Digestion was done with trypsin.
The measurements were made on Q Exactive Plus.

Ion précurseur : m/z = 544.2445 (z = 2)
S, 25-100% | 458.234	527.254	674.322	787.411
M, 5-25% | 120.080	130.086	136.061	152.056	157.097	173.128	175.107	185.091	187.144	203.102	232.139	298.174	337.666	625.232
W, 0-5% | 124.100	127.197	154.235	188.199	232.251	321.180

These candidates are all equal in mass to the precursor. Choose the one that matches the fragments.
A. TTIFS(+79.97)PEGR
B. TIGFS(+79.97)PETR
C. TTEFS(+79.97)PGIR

The answer is A. Count the b and y ions that match: 4 for A, 0 for B and 1 for C.

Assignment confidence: near certain, 99%
Labelled peaks: {"674.322": "y6-H3PO4+", "787.411": "y7-H3PO4+", "458.234": "y4+", "527.254": "y5-H3PO4+", "175.107": "a2+", "185.091": "b2-H2O+", "203.102": "b2+", "232.139": "y2+", "120.080": "F immonium", "298.174": "b3-H2O+", "625.232": "y5+", "337.666": "y6-H3PO4++"}